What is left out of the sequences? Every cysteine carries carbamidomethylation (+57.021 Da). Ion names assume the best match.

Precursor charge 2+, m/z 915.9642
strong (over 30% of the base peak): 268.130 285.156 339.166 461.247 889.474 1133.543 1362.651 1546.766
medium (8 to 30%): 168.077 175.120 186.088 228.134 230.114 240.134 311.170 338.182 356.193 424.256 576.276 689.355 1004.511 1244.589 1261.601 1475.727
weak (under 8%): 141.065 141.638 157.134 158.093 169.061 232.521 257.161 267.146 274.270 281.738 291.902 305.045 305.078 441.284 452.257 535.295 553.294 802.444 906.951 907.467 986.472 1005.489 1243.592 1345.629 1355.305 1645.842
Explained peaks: a2 at 158.093 | b2-H2O at 168.077 | b2-NH3 at 169.061 | y1 at 175.120 | b2 at 186.088 | GVA internal at 228.134 | TQ internal at 230.114 | a3 at 257.161 | b3-H2O at 267.146 | b3-NH3 at 268.130 | b3 at 285.156 | b4-H2O at 338.182 | b4-NH3 at 339.166 | b4 at 356.193 | y4 at 461.247 | b6-NH3 at 553.294 | y5 at 576.276 | y6 at 689.355 | y7 at 802.444 | y8 at 889.474 | prec-H2O++ at 906.951 | y9 at 1004.511 | y10 at 1133.543 | y11-H2O at 1243.592 | y11-NH3 at 1244.589 | y11 at 1261.601 | y12-NH3 at 1345.629 | y12 at 1362.651 | y13 at 1475.727 | y14 at 1546.766 | y15 at 1645.842
Peptide: QGVAITQEN(deam)SLLDNTAR
Reliability: very strong, 99%
Modifications: deamidation on N9
Monoisotopic mass: 1829.9119 Da
Precursor mass error: +1.1 ppm
Bonds covered: 13 of 16
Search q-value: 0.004
Observed mass: 1829.914 Da
Order not shown by the fragments: Q1-G2, N14-A16

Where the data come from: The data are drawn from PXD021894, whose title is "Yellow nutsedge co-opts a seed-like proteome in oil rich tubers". Experimental condition: organism: Cyperus esculentus var. sativus. The digest was prepared with trypsin. Instrument = Q Exactive HF; fragmentation = HCD.